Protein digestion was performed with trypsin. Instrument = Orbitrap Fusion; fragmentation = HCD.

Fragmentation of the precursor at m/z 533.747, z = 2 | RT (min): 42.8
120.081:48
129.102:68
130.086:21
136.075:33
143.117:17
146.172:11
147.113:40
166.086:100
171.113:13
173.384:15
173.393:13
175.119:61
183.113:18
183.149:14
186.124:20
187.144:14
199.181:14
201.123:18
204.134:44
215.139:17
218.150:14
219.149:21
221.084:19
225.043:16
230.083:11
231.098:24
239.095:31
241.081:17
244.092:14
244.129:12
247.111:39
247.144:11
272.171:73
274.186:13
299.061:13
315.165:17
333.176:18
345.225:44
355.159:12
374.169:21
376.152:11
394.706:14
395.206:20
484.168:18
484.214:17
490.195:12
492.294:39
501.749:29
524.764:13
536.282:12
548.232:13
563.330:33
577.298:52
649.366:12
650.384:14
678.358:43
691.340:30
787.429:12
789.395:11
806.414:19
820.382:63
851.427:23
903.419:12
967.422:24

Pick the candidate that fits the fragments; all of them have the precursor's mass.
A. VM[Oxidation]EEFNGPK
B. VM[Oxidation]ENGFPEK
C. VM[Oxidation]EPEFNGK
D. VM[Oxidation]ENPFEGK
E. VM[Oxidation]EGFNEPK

VM[Oxidation]ENPFEGK (D).

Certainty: 0.99
Assignments: 120.081 = imm. F, 129.102 = y1-H2O, 130.086 = y1-NH3, 147.113 = y1, 183.113 = b2-CH4SO, 186.124 = y2-H2O, 204.134 = y2, 247.111 = b2, 315.165 = y3-H2O, 333.176 = y3, 374.169 = internal PFE, 376.152 = b3, 484.214 = y8²⁺, 490.195 = b4, 501.749 = precursor-CH4SO²⁺, 577.298 = y5, 691.340 = y6, 820.382 = y7, 903.419 = y8-CH4SO, 967.422 = y8